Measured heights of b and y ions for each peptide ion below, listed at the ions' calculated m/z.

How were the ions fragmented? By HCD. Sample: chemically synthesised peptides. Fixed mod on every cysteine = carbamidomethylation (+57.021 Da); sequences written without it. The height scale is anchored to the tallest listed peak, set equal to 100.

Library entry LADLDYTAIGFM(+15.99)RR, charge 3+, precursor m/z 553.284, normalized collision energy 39
1. 175.119(76) (y1)
2. 185.128(100) (b2)
3. 300.155(86) (b3)
4. 331.220(11) (y2)
5. 341.676(4) (y5 2+)
6. 398.218(5) (y6 2+)
7. 433.737(11) (y7 2+)
8. 484.261(16) (y8 2+)
9. 528.266(2) (b5)
10. 565.792(88) (y9 2+)
11. 623.306(42) (y10 2+)
12. 625.324(2) (y4)
13. 679.848(47) (y11 2+)
14. 682.345(8) (y5)
15. 737.361(52) (y12 2+)
16. 772.880(38) (y13 2+)
17. 792.377(1) (b7)
18. 795.429(3) (y6)
19. 866.466(5) (y7)
20. 967.514(3) (y8)

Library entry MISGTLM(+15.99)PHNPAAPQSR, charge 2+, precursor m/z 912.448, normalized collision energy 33
1. 175.119(4) (y1)
2. 245.132(5) (b2)
3. 487.262(42) (y4)
4. 489.249(5) (y9 2+)
5. 537.776(12) (y10 2+)
6. 558.299(13) (y5)
7. 603.317(4) (b6)
8. 726.389(71) (y7)
9. 790.386(6) (y15 2+)
10. 840.432(34) (y8)
11. 977.491(5) (y9)
12. 1074.544(100) (y10)
13. 1098.507(12) (b10)

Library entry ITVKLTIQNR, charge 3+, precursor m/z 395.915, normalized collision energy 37
1. 175.119(69) (y1)
2. 215.139(18) (b2)
3. 289.162(15) (y2)
4. 417.220(40) (y3)
5. 436.769(5) (y7 2+)
6. 442.302(4) (b4)
7. 530.305(30) (y4)
8. 631.352(93) (y5)
9. 744.436(100) (y6)
10. 872.531(45) (y7)

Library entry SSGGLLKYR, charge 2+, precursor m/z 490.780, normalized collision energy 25
1. 175.071(24) (b2)
2. 175.119(11) (y1)
3. 232.093(1) (b3)
4. 289.114(13) (b4)
5. 290.184(1) (y4 2+)
6. 338.182(18) (y2)
7. 346.726(3) (y5 2+)
8. 375.237(17) (y6 2+)
9. 402.198(14) (b5)
10. 403.748(100) (y7 2+)
11. 447.264(60) (y8 2+)
12. 466.277(28) (y3)
13. 515.282(4) (b6)
14. 579.361(31) (y4)
15. 643.377(1) (b7)
16. 692.445(6) (y5)
17. 749.467(6) (y6)
18. 806.488(25) (y7)
19. 893.520(2) (y8)

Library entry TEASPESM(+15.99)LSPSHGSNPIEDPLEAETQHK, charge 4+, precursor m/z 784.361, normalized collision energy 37
1. 147.113(14) (y1)
2. 231.098(100) (b2)
3. 284.172(25) (y2)
4. 302.135(35) (b3)
5. 389.167(8) (b4)
6. 513.278(17) (y4)
7. 526.772(13) (y9 2+)
8. 584.286(5) (y10 2+)
9. 642.321(15) (y5)
10. 705.349(3) (y12 2+)
11. 713.358(29) (y6)
12. 814.846(4) (b16 2+)
13. 842.400(30) (y7)
14. 951.453(6) (y17 2+)
15. 955.484(12) (y8)
16. 1043.495(5) (y19 2+)
17. 1052.537(44) (y9)
18. 1167.564(14) (y10)
19. 1296.607(12) (y11)
20. 1506.743(4) (y13)

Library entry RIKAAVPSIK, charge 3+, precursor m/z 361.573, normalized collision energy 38
1. 147.113(100) (y1)
2. 222.644(13) (y4 2+)
3. 235.166(20) (b4 2+)
4. 260.197(48) (y2)
5. 270.192(20) (b2)
6. 270.684(7) (b5 2+)
7. 320.219(2) (b6 2+)
8. 347.229(54) (y3)
9. 398.287(41) (b3)
10. 444.282(78) (y4)
11. 469.325(33) (b4)
12. 540.362(55) (b5)
13. 543.350(4) (y5)
14. 639.430(12) (b6)
15. 823.515(2) (b8)

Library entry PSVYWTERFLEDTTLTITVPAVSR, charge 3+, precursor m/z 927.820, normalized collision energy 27
1. 175.119(5) (y1)
2. 185.092(11) (b2)
3. 262.151(3) (y2)
4. 265.158(2) (y5 2+)
5. 284.160(12) (b3)
6. 432.257(2) (y4)
7. 447.224(8) (b4)
8. 510.251(2) (b8 2+)
9. 529.309(71) (y5)
10. 583.785(3) (b9 2+)
11. 628.378(30) (y6)
12. 633.303(5) (b5)
13. 704.848(9) (b11 2+)
14. 729.425(100) (y7)
15. 762.362(22) (b12 2+)
16. 812.886(13) (b13 2+)
17. 842.509(52) (y8)
18. 863.393(12) (b7)
19. 863.410(12) (b14 2+)
20. 919.952(9) (b15 2+)
21. 943.557(78) (y9)
22. 970.475(10) (b16 2+)
23. 1019.495(6) (b8)
24. 1024.555(2) (y18 2+)
25. 1056.641(21) (y10)
26. 1075.079(6) (y19 2+)
27. 1077.541(6) (b18 2+)
28. 1157.689(9) (y11)
29. 1166.563(5) (b9)
30. 1168.118(11) (y20 2+)
31. 1249.650(7) (y21 2+)
32. 1258.737(4) (y12)
33. 1279.647(12) (b10)
34. 1299.184(4) (y22 2+)
35. 1342.700(1) (y23 2+)
36. 1373.763(2) (y13)
37. 1408.690(9) (b11)
38. 1523.717(6) (b12)
39. 1624.764(3) (b13)
40. 1725.812(2) (b14)

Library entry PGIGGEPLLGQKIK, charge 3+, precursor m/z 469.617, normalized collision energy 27
1. 147.113(7) (y1)
2. 155.081(18) (b2)
3. 258.679(1) (y4 2+)
4. 260.197(3) (y2)
5. 268.166(7) (b3)
6. 287.190(5) (y5 2+)
7. 325.187(4) (b4)
8. 343.732(19) (y6 2+)
9. 382.208(4) (b5)
10. 388.292(5) (y3)
11. 400.274(1) (y7 2+)
12. 448.800(38) (y8 2+)
13. 511.251(100) (b6)
14. 516.350(6) (y4)
15. 541.832(3) (y10 2+)
16. 570.343(31) (y11 2+)
17. 573.372(89) (y5)
18. 608.304(17) (b7)
19. 626.885(14) (y12 2+)
20. 630.869(3) (b13 2+)
21. 655.396(34) (y13 2+)
22. 686.456(74) (y6)
23. 721.388(47) (b8)
24. 799.540(11) (y7)
25. 834.472(2) (b9)
26. 891.493(1) (b10)
27. 896.593(16) (y8)
28. 1019.552(2) (b11)
29. 1082.657(1) (y10)
30. 1139.678(3) (y11)
31. 1147.647(1) (b12)

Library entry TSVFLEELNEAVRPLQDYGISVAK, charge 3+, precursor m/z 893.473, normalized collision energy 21
1. 147.113(2) (y1)
2. 189.087(10) (b2)
3. 218.150(2) (y2)
4. 288.155(23) (b3)
5. 404.250(2) (y4)
6. 435.224(20) (b4)
7. 548.308(15) (b5)
8. 574.356(2) (y6)
9. 595.824(6) (y11 2+)
10. 673.875(62) (y12 2+)
11. 677.350(9) (b6)
12. 723.409(16) (y13 2+)
13. 737.419(5) (y7)
14. 744.888(19) (b13 2+)
15. 758.928(16) (y14 2+)
16. 806.393(6) (b7)
17. 823.449(14) (y15 2+)
18. 852.446(2) (y8)
19. 880.471(45) (y16 2+)
20. 913.986(1) (b16 2+)
21. 919.477(6) (b8)
22. 937.013(32) (y17 2+)
23. 980.505(2) (y9)
24. 1001.534(49) (y18 2+)
25. 1033.520(2) (b9)
26. 1066.055(100) (y19 2+)
27. 1122.597(59) (y20 2+)
28. 1138.084(1) (b20 2+)
29. 1162.563(5) (b10)
30. 1190.642(15) (y11)
31. 1196.131(63) (y21 2+)
32. 1233.600(3) (b11)
33. 1245.666(11) (y22 2+)
34. 1289.182(1) (y23 2+)
35. 1332.668(9) (b12)
36. 1346.743(1) (y12)
37. 1488.769(2) (b13)

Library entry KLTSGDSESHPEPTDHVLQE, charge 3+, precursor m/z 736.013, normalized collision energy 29
1. 148.060(42) (y1)
2. 242.186(42) (b2)
3. 276.119(86) (y2)
4. 389.203(40) (y3)
5. 521.744(24) (b10 2+)
6. 582.780(28) (y10 2+)
7. 634.791(23) (b12 2+)
8. 791.355(84) (b15 2+)
9. 859.884(100) (b16 2+)
10. 860.376(80) (y15 2+)
11. 905.421(24) (b9)
12. 909.419(99) (b17 2+)
13. 938.458(32) (y8)
14. 965.961(50) (b18 2+)
15. 982.927(54) (y18 2+)
16. 1039.469(46) (y19 2+)
17. 1042.480(50) (b10)
18. 1164.553(33) (y10)